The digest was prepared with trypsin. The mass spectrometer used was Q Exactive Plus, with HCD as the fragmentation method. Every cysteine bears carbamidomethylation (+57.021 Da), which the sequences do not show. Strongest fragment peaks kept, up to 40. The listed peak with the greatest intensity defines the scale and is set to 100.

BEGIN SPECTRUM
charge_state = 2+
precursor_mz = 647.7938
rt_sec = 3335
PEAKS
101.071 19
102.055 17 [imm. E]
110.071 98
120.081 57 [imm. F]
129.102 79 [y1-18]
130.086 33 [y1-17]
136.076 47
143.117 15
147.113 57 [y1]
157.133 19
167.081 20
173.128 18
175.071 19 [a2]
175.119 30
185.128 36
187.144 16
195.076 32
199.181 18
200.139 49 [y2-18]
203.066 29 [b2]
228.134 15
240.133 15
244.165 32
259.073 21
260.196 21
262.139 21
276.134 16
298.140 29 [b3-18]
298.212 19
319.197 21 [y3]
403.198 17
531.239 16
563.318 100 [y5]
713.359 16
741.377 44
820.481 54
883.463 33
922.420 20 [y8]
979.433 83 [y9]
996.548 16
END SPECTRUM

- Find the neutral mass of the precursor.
  A neutral mass of 1293.573 Da follows from (m/z − 1.00728) × 2.

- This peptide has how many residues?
  It contains 12 residues.

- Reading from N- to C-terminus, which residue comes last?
  K (lysine).

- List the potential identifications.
  DSIGDEDPFTAK, confident
Further peaks fit a co-eluting peptide: LAILGIHNEVSK, charge 2, m/z 647.38; its peaks: b2 (185.128); b3 (298.212); y6 (713.359); y8 (883.463); y9 (996.548)